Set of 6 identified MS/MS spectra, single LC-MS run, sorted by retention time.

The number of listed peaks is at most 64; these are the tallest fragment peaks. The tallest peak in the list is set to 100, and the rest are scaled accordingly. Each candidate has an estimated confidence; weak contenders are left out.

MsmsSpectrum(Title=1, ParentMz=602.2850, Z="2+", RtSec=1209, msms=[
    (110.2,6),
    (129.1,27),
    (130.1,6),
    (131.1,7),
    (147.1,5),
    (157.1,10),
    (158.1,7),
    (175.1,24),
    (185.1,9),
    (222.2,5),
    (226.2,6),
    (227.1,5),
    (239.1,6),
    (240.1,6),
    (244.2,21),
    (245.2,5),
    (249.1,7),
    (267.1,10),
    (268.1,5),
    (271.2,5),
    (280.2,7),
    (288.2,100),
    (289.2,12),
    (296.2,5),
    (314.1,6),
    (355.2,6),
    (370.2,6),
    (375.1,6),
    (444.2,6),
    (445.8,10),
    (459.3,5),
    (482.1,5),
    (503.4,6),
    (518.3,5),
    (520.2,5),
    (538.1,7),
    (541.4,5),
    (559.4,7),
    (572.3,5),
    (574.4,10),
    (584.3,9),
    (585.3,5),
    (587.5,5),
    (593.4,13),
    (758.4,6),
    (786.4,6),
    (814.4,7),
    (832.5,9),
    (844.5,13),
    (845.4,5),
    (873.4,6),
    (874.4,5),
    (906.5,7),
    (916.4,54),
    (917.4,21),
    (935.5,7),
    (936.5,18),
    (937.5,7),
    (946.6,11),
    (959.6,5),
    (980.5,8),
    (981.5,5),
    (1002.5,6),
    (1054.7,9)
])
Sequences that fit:
  SPESEDRDIR [99%]
Matched intensity: 44%
What each peak is: a_2 or y_1-H2O = 157.1; y_1 = 175.1; b_2 = 185.1; y_2-NH3 = 271.2; y_2 = 288.2; b_3-H2O = 296.2; b_3 = 314.1; y_7++ = 445.8; y_4-H2O = 541.4; y_4 = 559.4; parent-H2O++ = 593.4; y_6-NH3 = 786.4; y_7-NH3 = 873.4; b_8 = 916.4; b_8 iso1 = 917.4; y_8-NH3 = 1002.5

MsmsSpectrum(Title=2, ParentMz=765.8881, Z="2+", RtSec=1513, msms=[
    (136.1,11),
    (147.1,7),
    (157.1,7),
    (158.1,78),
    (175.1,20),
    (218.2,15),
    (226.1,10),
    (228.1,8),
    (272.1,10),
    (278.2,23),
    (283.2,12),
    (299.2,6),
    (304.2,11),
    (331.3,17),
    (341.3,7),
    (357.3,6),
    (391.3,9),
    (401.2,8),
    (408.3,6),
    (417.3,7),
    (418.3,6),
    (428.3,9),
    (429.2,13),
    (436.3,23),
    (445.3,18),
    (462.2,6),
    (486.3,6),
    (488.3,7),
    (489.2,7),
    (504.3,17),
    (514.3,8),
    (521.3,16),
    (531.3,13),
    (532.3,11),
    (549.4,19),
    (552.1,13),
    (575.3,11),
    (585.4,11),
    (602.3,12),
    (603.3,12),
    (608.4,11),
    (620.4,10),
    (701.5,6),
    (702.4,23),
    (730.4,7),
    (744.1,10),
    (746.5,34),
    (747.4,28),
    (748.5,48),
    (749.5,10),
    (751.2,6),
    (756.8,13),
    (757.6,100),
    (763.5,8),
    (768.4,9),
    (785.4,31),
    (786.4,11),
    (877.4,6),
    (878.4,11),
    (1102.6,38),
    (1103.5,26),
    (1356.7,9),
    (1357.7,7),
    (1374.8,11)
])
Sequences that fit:
  RSNAPGSDVGTSLNR [90%]
Matched intensity: 35%
What each peak is: y_1-H2O = 157.1; y_1-NH3 = 158.1; y_1 = 175.1; b_2-H2O = 226.1; y_2-NH3 = 272.1; b_3-NH3 = 341.3; a_4 = 401.2; b_4 = 429.2; y_11++ = 552.1; y_7 = 746.5; parent-H2O++ = 756.8; b_8-NH3 = 768.4; b_8 = 785.4; b_8 iso1 = 786.4; y_11 = 1102.6; y_11 iso1 = 1103.5; b_14 = 1356.7; y_14 = 1374.8

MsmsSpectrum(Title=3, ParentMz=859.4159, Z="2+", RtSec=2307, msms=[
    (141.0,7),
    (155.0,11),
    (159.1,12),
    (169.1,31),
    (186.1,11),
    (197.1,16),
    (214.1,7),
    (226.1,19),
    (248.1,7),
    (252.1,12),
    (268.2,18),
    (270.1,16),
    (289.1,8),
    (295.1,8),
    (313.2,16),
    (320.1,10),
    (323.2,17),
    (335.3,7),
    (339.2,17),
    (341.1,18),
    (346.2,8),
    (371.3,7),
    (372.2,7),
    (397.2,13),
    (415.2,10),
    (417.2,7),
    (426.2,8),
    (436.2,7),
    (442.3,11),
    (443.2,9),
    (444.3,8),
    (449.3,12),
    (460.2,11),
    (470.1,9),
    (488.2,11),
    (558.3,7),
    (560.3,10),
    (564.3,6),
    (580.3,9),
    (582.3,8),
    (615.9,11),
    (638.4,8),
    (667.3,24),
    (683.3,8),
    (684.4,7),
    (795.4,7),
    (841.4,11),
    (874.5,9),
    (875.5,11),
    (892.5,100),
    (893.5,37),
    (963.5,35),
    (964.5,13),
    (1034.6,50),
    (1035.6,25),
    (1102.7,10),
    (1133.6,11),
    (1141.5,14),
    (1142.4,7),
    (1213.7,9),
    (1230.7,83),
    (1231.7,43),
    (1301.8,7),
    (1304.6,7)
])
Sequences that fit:
  FDGPAPVAAPQSMNSTK [99%]
Matched intensity: 57%
What each peak is: y_2 = 248.1; b_3 = 320.1; y_3 = 335.3; b_4 = 417.2; y_4 = 449.3; a_5 = 460.2; b_5 = 488.2; y_11-H2O++ = 558.3; y_5 = 580.3; y_12++ = 615.9; y_6 = 667.3; b_7 = 684.4; y_7 = 795.4; y_8-H2O = 874.5; y_8-NH3 = 875.5; y_8 = 892.5; y_8 iso1 = 893.5; y_9 = 963.5; y_9 iso1 = 964.5; y_10 = 1034.6; y_10 iso1 = 1035.6; y_11 = 1133.6; y_12-NH3 = 1213.7; y_12 = 1230.7; y_12 iso1 = 1231.7; y_13 = 1301.8

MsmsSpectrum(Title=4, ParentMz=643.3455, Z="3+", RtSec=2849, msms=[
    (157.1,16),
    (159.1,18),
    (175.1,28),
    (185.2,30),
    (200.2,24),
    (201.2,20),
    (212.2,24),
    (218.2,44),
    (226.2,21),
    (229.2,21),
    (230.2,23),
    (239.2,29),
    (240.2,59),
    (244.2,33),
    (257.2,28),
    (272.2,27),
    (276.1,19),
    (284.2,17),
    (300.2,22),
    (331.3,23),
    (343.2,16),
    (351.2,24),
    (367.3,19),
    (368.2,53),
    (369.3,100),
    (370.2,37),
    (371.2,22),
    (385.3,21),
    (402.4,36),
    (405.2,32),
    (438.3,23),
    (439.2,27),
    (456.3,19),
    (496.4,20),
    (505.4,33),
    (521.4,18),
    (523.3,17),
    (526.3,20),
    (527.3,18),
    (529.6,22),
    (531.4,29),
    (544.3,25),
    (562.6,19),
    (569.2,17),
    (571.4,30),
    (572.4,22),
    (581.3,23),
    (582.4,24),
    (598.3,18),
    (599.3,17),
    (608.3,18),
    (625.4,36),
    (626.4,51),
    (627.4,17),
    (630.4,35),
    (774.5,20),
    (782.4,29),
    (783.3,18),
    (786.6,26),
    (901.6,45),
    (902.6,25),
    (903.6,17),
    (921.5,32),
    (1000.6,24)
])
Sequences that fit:
  QQQATQDKVDGVVEALAK [99%]
Matched intensity: 40%
What each peak is: y_2-H2O = 200.2; y_2 = 218.2; a_2 = 229.2; b_2-H2O = 239.2; b_2-NH3 = 240.2; b_2 = 257.2; y_3 = 331.3; b_3-H2O = 367.3; b_3-NH3 = 368.2; b_3 = 385.3; y_4 = 402.4; b_4-H2O = 438.3; b_4-NH3 = 439.2; b_4 = 456.3; b_9-H2O++ = 505.4; y_5 = 531.4; y_6 = 630.4; b_7-H2O = 782.4; b_7-H2O iso1 = 783.3; y_8 = 786.6; y_9 = 901.6; y_9 iso1 = 902.6; y_10 = 1000.6

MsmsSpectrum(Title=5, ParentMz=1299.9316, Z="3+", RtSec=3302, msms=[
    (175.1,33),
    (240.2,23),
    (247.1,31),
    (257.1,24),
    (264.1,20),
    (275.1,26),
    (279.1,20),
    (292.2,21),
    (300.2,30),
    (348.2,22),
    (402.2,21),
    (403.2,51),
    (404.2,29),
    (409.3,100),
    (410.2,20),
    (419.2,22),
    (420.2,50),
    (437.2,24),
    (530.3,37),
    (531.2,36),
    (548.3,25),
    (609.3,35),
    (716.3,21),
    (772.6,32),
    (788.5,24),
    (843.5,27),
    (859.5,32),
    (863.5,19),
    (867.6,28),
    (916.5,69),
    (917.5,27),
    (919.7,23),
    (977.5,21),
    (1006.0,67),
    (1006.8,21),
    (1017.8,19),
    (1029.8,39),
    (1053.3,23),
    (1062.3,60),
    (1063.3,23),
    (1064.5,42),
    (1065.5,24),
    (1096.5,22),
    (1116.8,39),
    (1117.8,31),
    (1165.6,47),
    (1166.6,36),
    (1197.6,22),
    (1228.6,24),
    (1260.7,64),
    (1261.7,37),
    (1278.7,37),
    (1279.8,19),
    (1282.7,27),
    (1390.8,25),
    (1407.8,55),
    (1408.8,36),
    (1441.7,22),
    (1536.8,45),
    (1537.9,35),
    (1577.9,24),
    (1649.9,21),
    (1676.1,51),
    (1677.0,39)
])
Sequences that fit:
  QYQQPLGSDGC[Carbamidomethyl]GVQEQPTDC[Carbamidomethyl]IEFGSSLGSYSLPHR [99%]
Matched intensity: 53%
What each peak is: y_1 = 175.1; a_2 = 264.1; b_2-NH3 = 275.1; b_2 = 292.2; b_3-H2O = 402.2; b_3-NH3 = 403.2; y_3 = 409.3; y_3 iso1 = 410.2; b_3 = 420.2; b_4-H2O = 530.3; b_4 = 548.3; y_5 = 609.3; y_6 = 772.6; y_7 = 859.5; y_8 = 916.5; y_8 iso1 = 917.5; y_19-H2O++ = 1053.3; y_19++ = 1062.3; y_10 = 1116.8; y_10 iso1 = 1117.8; y_12 = 1260.7; y_12 iso1 = 1261.7; y_13-NH3 or b_13 = 1390.8; y_13 = 1407.8; y_13 iso1 = 1408.8; y_14 = 1536.8; y_14 iso1 = 1537.9; y_15 = 1649.9; y_31++ = 1676.1

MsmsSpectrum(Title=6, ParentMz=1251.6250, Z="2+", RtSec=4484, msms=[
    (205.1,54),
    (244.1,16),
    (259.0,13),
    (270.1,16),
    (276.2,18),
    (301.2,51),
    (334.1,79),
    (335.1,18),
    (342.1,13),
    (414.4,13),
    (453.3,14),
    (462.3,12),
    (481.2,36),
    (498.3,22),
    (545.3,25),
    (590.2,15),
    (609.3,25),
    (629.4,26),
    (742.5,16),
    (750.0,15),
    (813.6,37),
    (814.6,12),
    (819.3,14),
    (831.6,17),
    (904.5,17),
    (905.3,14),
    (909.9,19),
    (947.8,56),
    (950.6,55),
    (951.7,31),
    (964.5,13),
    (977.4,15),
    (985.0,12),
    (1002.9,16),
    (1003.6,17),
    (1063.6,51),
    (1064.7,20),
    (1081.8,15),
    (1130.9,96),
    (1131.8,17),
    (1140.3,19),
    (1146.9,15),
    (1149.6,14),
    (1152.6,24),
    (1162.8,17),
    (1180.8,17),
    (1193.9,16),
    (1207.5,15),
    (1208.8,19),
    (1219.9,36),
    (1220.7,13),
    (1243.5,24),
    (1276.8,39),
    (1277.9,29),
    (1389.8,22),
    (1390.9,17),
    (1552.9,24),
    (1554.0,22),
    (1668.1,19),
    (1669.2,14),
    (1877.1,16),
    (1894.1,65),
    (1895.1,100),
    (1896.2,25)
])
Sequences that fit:
  M[Oxidation]GEFQPEDYINVLHALNTLGPK [99%]
Matched intensity: 55%
What each peak is: b_2 = 205.1; y_2 = 244.1; y_3 = 301.2; b_3 = 334.1; y_4 = 414.4; a_4 = 453.3; b_4 = 481.2; y_5-NH3 = 498.3; b_5 = 609.3; y_6 = 629.4; y_7 = 742.5; y_8 = 813.6; y_8 iso1 = 814.6; y_17++ = 947.8; y_9 = 950.6; y_9 iso1 = 951.7; y_10 = 1063.6; y_10 iso1 = 1064.7; y_20++ = 1149.6; y_11 = 1162.8; y_12 = 1276.8; y_12 iso1 = 1277.9; y_13 = 1389.8; y_13 iso1 = 1390.9; y_14 = 1552.9; y_14 iso1 = 1554.0; y_15 = 1668.1; y_15 iso1 = 1669.2; y_17-NH3 = 1877.1; y_17 = 1894.1

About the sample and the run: Source organism: Trypanosoma brucei. Conditions of this sample: strain: procyclic form 29-13; material: mitochondrial extract; extract: streptavidin pulldown of biotinylated proteins; genotype: RESC8-TurboID, RESC14 RNAi. Peptides were produced with trypsin as the protease. The instrument was Orbitrap Fusion Lumos, and the fragmentation method was HCD. Expect fragment mass errors of up to 0.5 m/z.